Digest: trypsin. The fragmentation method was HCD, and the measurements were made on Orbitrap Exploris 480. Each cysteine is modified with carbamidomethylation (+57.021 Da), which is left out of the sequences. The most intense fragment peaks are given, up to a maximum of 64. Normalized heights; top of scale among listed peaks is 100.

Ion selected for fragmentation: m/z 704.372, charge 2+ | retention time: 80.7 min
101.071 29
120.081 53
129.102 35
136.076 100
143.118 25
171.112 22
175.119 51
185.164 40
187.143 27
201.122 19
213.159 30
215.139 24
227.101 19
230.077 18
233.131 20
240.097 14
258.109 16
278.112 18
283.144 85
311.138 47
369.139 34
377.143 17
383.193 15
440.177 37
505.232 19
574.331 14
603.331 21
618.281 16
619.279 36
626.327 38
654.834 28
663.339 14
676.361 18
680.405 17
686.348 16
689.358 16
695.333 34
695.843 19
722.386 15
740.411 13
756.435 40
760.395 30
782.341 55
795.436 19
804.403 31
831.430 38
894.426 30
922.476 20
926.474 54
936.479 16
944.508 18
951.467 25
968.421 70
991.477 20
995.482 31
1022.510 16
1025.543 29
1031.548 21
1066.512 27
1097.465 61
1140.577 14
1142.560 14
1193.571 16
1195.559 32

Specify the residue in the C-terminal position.
That is arginine (R).

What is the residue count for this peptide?
A total of 12 residues.

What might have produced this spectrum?
VGPEVMDYLTKR (99%)

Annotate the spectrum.
y_1 (175.119), y_5 (680.405), y_6 (795.436), y_7 (926.474), y_8 (1025.543), y_10 2+ (626.327), y_11 2+ (654.834), b_4 (383.193), a_2 (129.102), imm. Y (136.076)

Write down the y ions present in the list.
y1, y5, y6, y7, y8, y10 and y11.

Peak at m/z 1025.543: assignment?
What appears at m/z 1025.543 is y_8, namely the last 8 residues (VMDYLTKR), charge 1+.

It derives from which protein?
Substrate-binding component of ABC transporter (qatX3, Q1M3U9, Rhizobium johnstonii), residues 270 to 281; number of other genes with the same peptide: 10.

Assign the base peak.
The signal at m/z 136.076 corresponds to imm. Y, namely the immonium ion of tyrosine.